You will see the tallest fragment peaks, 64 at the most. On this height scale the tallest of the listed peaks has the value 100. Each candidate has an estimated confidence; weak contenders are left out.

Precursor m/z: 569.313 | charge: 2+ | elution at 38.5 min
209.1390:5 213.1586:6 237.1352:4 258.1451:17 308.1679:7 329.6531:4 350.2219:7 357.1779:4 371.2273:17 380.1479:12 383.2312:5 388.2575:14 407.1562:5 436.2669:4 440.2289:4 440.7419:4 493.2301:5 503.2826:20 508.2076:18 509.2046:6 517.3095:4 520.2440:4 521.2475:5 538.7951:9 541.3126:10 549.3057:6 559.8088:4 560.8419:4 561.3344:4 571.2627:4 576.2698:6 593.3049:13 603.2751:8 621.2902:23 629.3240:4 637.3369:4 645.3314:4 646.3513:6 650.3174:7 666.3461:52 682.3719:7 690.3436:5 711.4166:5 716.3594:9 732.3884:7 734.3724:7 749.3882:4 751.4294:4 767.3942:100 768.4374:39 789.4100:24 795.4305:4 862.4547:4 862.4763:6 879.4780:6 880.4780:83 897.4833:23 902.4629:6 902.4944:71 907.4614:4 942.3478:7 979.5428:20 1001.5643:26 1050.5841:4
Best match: SAVITYDQLK
Est. probability: 99%
Other contenders: nothing close
Modifications: none | Formula: C51H84N12O17 | Calculated mass: 1136.6077 Da | Bond coverage: 7 of 9 | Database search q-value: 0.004 | Neutral mass: 1136.611 Da | Residues whose order the peaks leave open: Q8-K10
Assigned peaks: {"y3": 388.26, "y4": 503.28, "y5": 666.35, "y6": 767.39, "y7": 880.48, "y7++": 440.74, "y8": 979.54, "y9": 1050.58, "b3": 258.15, "b4": 371.23, "y6-H2O": 749.39, "internal-VI": 213.16, "internal-DQL": 357.18, "internal-TYD": 380.15, "internal-YDQ": 407.16, "internal-ITYD": 493.23, "internal-TYDQ": 508.21, "internal-YDQL": 520.24}

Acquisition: Sample from Adineta vaga. Cleavage enzyme: trypsin. The instrument in this experiment was timsTOF Pro.